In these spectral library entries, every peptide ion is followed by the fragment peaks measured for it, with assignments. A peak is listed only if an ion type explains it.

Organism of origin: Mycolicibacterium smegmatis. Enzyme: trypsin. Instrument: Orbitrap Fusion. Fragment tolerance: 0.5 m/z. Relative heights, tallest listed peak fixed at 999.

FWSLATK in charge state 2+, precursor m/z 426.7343
129.10 : 576 [y_1-H2O+]; 130.12 : 925 [y_1-NH3+]; 147.12 : 970 [y_1+]; 159.09 : 999 [imm W]; 230.16 : 335 [y_2-H2O+];
248.15 : 801 [y_2+]; 306.25 : 709 [a_2+]; 319.18 : 732 [y_3+]; 432.41 : 200 [y_4+]; 501.39 : 170 [y_5-H2O+];
519.31 : 870 [y_5+]; 705.34 : 372 [y_6+]
Confidence: high, 99%

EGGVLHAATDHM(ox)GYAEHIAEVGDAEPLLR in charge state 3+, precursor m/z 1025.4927
175.14 : 467 [y_1+]; 244.09 : 145 [b_3+]; 297.20 : 293 [b_6++]; 498.27 : 395 [y_4+]; 565.38 : 213 [a_6+];
593.29 : 273 [b_6+]; 664.36 : 189 [b_7+]; 698.53 : 587 [y_6+]; 717.40 : 209 [b_8-H2O+]; 810.38 : 155 [y_15++];
813.39 : 168 [y_7+]; 828.59 : 233 [b_16++]; 870.44 : 557 [y_8+]; 953.44 : 224 [b_18++]; 969.75 : 454 [y_9+];
1062.62 : 246 [y_19++]; 1098.66 : 141 [y_10+]; 1169.67 : 999 [y_11+]; 1241.87 : 340 [y_23++]; 1282.74 : 164 [y_12+]
Confidence: high, 99%